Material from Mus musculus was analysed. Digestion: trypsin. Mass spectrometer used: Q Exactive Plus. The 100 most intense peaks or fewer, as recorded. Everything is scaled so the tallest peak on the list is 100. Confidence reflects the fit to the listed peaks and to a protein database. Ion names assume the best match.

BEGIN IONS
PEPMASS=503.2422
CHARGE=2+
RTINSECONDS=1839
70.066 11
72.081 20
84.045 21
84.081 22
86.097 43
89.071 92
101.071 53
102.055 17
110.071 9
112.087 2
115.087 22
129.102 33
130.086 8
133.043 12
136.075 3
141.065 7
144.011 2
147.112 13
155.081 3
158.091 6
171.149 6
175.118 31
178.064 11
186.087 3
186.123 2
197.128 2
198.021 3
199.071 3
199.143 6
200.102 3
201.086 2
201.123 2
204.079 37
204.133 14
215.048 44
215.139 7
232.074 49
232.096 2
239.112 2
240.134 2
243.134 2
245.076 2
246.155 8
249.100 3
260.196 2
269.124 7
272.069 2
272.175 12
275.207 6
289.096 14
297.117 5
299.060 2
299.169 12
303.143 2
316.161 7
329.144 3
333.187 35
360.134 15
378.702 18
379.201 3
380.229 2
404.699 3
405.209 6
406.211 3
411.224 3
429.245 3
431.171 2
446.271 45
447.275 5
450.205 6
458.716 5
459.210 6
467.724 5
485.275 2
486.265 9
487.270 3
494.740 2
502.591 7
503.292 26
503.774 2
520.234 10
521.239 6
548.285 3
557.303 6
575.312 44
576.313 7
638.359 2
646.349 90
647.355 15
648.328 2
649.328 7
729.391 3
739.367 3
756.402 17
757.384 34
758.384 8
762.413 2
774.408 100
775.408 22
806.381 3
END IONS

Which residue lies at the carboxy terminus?
Arginine (R).

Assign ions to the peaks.
175.118: y1 +R
246.155: y2 +A
333.187: y3 +S
446.271: y4 +L
575.312: y5 +E
646.349: y6 +A
774.408: y7 +Q
467.724: y8^2+ +C(+57.02)
232.074: b2 +AC(+57.02)
360.134: b3 +Q
431.171: b4 +A
158.091: y1-17
316.161: y3-17
429.245: y4-17
557.303: y5-18
756.402: y7-18
757.384: y7-17
378.702: y7-18^2+
458.716: y8-18^2+
459.210: y8-17^2+
204.079: a2
200.102: QA internal
201.086: AE internal
201.123: LS internal
215.139: EL-28 internal
243.134: EL internal
289.096: C(+57.02)Q internal
329.144: QAE internal
84.045: imm(E-18)
86.097: imm(L/I)
101.071: imm(Q)
102.055: imm(E)
112.087: imm(R-17)
133.043: imm(C(cam))
379.201: y7-18^2+ M+1
447.275: y4 M+1
576.313: y5 M+1
647.355: y6 M+1
758.384: y7-17 M+1
775.408: y7 M+1

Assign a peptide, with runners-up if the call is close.
AC(+57.02)QAELSAR
ID confidence: near certain

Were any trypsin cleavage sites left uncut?
It has none.

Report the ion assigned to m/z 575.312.
That peak, m/z 575.312, is y5: the last 5 residues (ELSAR), charge 1+.

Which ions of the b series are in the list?
b2, b3 and b4.